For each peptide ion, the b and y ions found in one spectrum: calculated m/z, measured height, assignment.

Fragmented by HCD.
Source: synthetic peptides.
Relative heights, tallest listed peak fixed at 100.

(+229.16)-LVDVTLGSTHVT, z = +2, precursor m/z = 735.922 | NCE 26
110.071 23 H immonium
343.254 3 b1
356.193 13 y3
442.323 3 b2
457.241 3 y4
544.273 2 y5
557.350 11 b3
601.294 5 y6
626.859 100 b10(2+)
656.418 4 b4
676.393 97 b11(2+)
757.466 8 b5
815.426 2 y8
870.550 8 b6
914.494 5 y9
927.571 6 b7
1014.603 9 b8
1029.521 1 y10
1115.651 25 b9
1128.589 2 y11
1252.710 2 b10

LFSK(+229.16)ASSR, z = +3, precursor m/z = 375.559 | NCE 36
175.119 45 y1
261.160 5 b2
262.151 6 y2
349.183 9 y3
389.243 14 y5(2+)
420.220 20 y4
432.759 100 y6(2+)
506.293 37 y7(2+)

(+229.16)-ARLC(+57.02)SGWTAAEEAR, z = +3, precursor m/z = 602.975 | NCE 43
175.119 76 y1
229.158 17 b2(2+)
246.156 100 y2
285.700 2 b3(2+)
301.207 8 b1
365.715 3 b4(2+)
375.199 27 y3
409.231 4 b5(2+)
437.742 13 b6(2+)
457.308 4 b2
504.241 12 y4
530.782 23 b7(2+)
570.393 5 b3
575.278 30 y5
581.305 46 b8(2+)
616.824 44 b9(2+)
646.315 39 y6
652.343 20 b10(2+)
716.864 8 b11(2+)
747.363 35 y7
781.385 2 b12(2+)
816.904 2 b13(2+)
874.477 10 b6
933.442 6 y8
990.464 8 y9
1060.556 3 b7
1077.496 6 y10
1161.604 1 b8
1232.641 2 b9
1237.527 3 y11

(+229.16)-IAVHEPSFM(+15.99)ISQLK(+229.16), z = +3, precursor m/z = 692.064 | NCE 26
309.213 1 y3(2+)
325.713 13 b4(2+)
343.254 3 b1
352.729 1 y4(2+)
376.276 42 y1
390.234 31 b5(2+)
414.291 3 b2
438.761 11 b6(2+)
482.277 15 b7(2+)
482.789 8 y6(2+)
489.360 35 y2
513.360 13 b3
555.811 20 b8(2+)
556.323 11 y7(2+)
617.418 30 y3
629.329 100 b9(2+)
648.365 75 y9(2+)
650.419 24 b4
685.871 58 b10(2+)
704.450 88 y4
712.886 6 y10(2+)
729.387 20 b11(2+)
779.461 67 b5
793.416 20 b12(2+)
817.534 33 y5
849.958 15 b13(2+)
866.469 1 y13(2+)
963.546 3 b7
964.570 13 y6
1110.615 4 b8
1111.638 6 y7
1198.670 3 y8
1257.650 2 b9
1295.723 8 y9

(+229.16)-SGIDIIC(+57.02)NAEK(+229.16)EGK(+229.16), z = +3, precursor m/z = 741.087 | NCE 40
317.202 11 b1
374.224 18 b2
376.276 9 y1
433.297 27 y2
460.302 11 y4(2+)
487.308 15 b3
524.824 5 y5(2+)
560.342 6 y6(2+)
562.340 18 y3
602.335 100 b4
617.364 4 y7(2+)
697.379 10 y8(2+)
715.419 34 b5
753.921 7 y9(2+)
810.463 9 y10(2+)
828.503 18 b6
830.461 3 b11(2+)
867.977 4 y11(2+)
894.982 3 b12(2+)
919.598 8 y4
923.493 2 b13(2+)
924.519 1 y12(2+)
953.029 3 y13(2+)
988.534 7 b7
1048.640 5 y5
1102.576 7 b8
1119.677 4 y6
1173.614 5 b9
1233.720 4 y7
1302.656 7 b10
1393.751 8 y8
1506.835 3 y9

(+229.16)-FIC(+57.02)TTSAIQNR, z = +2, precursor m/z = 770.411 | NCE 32
175.119 82 y1
289.162 7 y2
377.239 98 b1
417.220 9 y3
490.323 59 b2
530.305 5 y4
601.342 10 y5
650.353 25 b3
688.374 20 y6
751.401 19 b4
789.421 24 y7
852.449 22 b5
890.469 26 y8
939.481 30 b6
1010.518 70 b7
1050.500 93 y9
1123.602 43 b8
1163.584 100 y10
1251.661 20 b9

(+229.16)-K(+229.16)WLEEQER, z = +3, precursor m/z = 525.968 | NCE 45
175.119 100 y1
294.218 32 b1(2+)
304.162 9 y2
387.257 41 b2(2+)
432.220 31 y3
443.799 36 b3(2+)
508.321 53 b4(2+)
561.263 32 y4
572.842 24 b5(2+)
587.428 12 b1
636.871 6 b6(2+)
690.305 24 y5
773.507 4 b2
803.389 23 y6
886.591 1 b3
989.469 32 y7
1015.634 5 b4
1144.677 2 b5

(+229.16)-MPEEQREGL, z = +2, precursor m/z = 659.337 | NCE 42
132.102 10 y1
189.123 10 y2
318.166 2 y3
361.211 100 b1
458.263 5 b2
474.267 9 y4
479.235 2 y8(2+)
500.758 10 b6(2+)
565.279 2 b7(2+)
587.306 40 b3
593.790 2 b8(2+)
602.326 43 y5
716.349 34 b4
731.368 20 y6
860.411 7 y7
957.464 68 y8

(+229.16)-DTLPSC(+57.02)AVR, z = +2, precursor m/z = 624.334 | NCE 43
175.119 76 y1
274.187 6 y2
345.197 43 b1
446.245 59 b2
505.255 7 y4
559.329 100 b3
592.287 4 y5
656.382 4 b4
689.340 33 y6
743.414 14 b5
802.424 10 y7
903.472 50 y8
974.481 6 b7

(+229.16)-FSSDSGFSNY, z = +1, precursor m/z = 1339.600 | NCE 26
377.239 19 b1
464.271 15 b2
551.303 12 b3
666.330 100 b4
753.362 28 b5
810.383 29 b6
876.337 2 y8
957.452 74 b7
963.369 5 y9
1044.484 44 b8
1158.526 64 b9

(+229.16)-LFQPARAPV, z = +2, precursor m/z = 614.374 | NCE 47
215.139 78 y2
286.176 7 y3
343.254 79 b1
442.277 6 y4
471.790 12 b6(2+)
490.323 78 b2
513.314 3 y5
610.367 27 y6
618.381 100 b3
715.434 4 b4
738.426 5 y7
786.471 15 b5
885.494 13 y8

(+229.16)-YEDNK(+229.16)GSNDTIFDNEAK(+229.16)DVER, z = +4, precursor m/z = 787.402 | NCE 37
175.119 57 y1
304.162 5 y2
393.234 12 b1
403.230 63 y3
438.261 2 y5(2+)
473.780 26 y6(2+)
518.257 8 y4
522.276 14 b2
538.301 5 y7(2+)
554.806 15 b5(2+)
583.316 8 b6(2+)
595.322 100 y8(2+)
626.832 9 b7(2+)
637.303 58 b3
652.836 6 y9(2+)
683.854 10 b8(2+)
726.370 12 y10(2+)
741.367 78 b9(2+)
751.346 7 b4
791.891 39 b10(2+)
799.420 4 y17(3+)
833.436 31 y12(2+)
837.434 34 y18(3+)
848.433 22 b11(2+)
875.515 4 y5
875.777 6 y19(3+)
877.116 4 b17(3+)
890.949 4 y13(2+)
915.459 28 b18(3+)
918.791 5 y20(3+)
921.967 5 b12(2+)
946.552 7 y6
947.971 3 y14(2+)
948.482 5 b19(3+)
979.481 38 b13(2+)
991.487 36 y15(2+)
1019.998 6 y16(2+)
1036.502 5 b14(2+)
1075.594 2 y7
1101.024 5 b15(2+)
1136.542 2 b16(2+)
1189.637 6 y8
1304.664 6 y9
1451.733 7 y10
1564.817 2 y11
1665.865 1 y12

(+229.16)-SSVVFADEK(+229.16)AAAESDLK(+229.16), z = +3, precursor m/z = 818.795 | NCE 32
317.202 20 b1
376.276 33 y1
404.234 13 b2
489.360 100 y2
503.303 36 b3
602.371 32 b4
604.387 9 y3
691.419 20 y4
695.919 23 y9(2+)
711.406 20 b9(2+)
746.924 23 b10(2+)
749.440 8 b5
760.440 72 y10(2+)
782.443 24 b11(2+)
817.954 22 y11(2+)
820.461 31 y5
853.472 8 y12(2+)
882.483 21 b13(2+)
891.498 21 y6
927.006 15 y13(2+)
935.504 49 b7
962.536 18 y7
976.541 9 y14(2+)
983.512 34 b15(2+)
1033.573 11 y8
1040.054 6 b16(2+)
1064.546 8 b8